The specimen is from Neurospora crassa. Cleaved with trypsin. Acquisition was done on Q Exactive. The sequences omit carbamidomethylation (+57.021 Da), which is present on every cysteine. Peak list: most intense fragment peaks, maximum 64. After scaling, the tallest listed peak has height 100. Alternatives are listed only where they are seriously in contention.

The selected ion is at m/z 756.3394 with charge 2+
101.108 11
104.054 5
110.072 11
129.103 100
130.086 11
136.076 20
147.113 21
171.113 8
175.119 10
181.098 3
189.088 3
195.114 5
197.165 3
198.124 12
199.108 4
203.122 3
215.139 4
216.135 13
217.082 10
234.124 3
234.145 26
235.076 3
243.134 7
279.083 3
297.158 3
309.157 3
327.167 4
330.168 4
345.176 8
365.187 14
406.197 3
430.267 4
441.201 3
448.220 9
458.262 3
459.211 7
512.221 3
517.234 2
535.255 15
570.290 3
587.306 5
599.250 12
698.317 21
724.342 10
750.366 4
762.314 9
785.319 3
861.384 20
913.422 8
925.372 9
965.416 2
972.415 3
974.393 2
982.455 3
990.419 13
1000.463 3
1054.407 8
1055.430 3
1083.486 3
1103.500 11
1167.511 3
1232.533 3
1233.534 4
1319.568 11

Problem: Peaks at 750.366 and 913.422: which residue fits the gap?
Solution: The interval measures 163.056 and matches tyrosine (Y), residue mass 163.063.

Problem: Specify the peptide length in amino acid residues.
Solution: Length: 12 residues.

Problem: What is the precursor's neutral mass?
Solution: It comes to 1510.664 Da, via (m/z − 1.00728) × 2.

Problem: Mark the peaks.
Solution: 101.108 -> a1, 104.054 -> imm. M, 129.103 -> y1-H2O, 130.086 -> y1-NH3, 136.076 -> imm. Y, 147.113 -> y1, 189.088 -> int SE-CO, 198.124 -> b2-H2O, 199.108 -> b2-NH3, 215.139 -> int EL-CO, 216.135 -> b2, 217.082 -> int SE, 234.145 -> y2, 235.076 -> int SM[Oxidation], 243.134 -> int EL, 279.083 -> int M[Oxidation]M, 327.167 -> b3-H2O, 330.168 -> int SEL, 345.176 -> b3, 365.187 -> y3, 406.197 -> int LEY, 430.267 -> a4, 448.220 -> b7-H2O++, 458.262 -> b4, 459.211 -> int SELE, 512.221 -> y4, 535.255 -> y5-CH4SO, 587.306 -> b5, 599.250 -> y5, 698.317 -> y6-CH4SO, 724.342 -> p-CH4SO++, 750.366 -> b6, 762.314 -> y6, 861.384 -> y7-CH4SO, 913.422 -> b7, 925.372 -> y7, 982.455 -> b8-H2O, 990.419 -> y8-CH4SO, 1000.463 -> b8, 1054.407 -> y8, 1167.511 -> y9

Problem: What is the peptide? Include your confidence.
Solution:
1) KSELEYYSM[Oxidation]MSK (0.95)